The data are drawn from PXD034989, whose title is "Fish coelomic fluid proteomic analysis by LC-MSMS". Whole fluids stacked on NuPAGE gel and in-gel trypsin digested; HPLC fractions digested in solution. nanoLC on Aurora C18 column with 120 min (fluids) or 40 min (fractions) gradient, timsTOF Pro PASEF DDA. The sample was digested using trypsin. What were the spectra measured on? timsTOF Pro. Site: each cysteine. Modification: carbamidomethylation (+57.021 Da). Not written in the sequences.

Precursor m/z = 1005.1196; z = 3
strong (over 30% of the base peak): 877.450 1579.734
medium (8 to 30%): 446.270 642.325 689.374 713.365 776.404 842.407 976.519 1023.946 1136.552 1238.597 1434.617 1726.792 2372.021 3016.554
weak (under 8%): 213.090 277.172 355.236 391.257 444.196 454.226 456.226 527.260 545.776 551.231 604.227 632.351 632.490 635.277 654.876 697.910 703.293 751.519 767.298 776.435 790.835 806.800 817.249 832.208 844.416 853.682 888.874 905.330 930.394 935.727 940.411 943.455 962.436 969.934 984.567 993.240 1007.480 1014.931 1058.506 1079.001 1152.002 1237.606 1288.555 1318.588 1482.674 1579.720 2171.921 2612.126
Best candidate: VSPVCVAETNDDFPGGMTCVTSGWGLTR
Conf.: 0.99
Not ruled out: nothing close
Error: -1.5 ppm
Intensity explained: 65%
Backbone bonds with an ion: 15 of 27
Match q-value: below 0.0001
Residues whose order the peaks leave open: V1-V6, N10-D12, G15-M17, G25-R28
Identified fragments:
- y4, 446.27
- int(PVCV), 456.23
- int(PVCVA), 527.26
- y5, 632.35
- b6, 642.33
- y6, 689.37
- b7, 713.37
- y7, 776.40
- b8, 842.41
- y8, 877.45
- b9, 943.46
- y18-H2O²⁺, 969.93
- y9, 976.52
- y10, 1136.55
- y11, 1237.61
- b13, 1434.62
- y14, 1482.67
- y15, 1579.73
- y16, 1726.79
- y22, 2372.02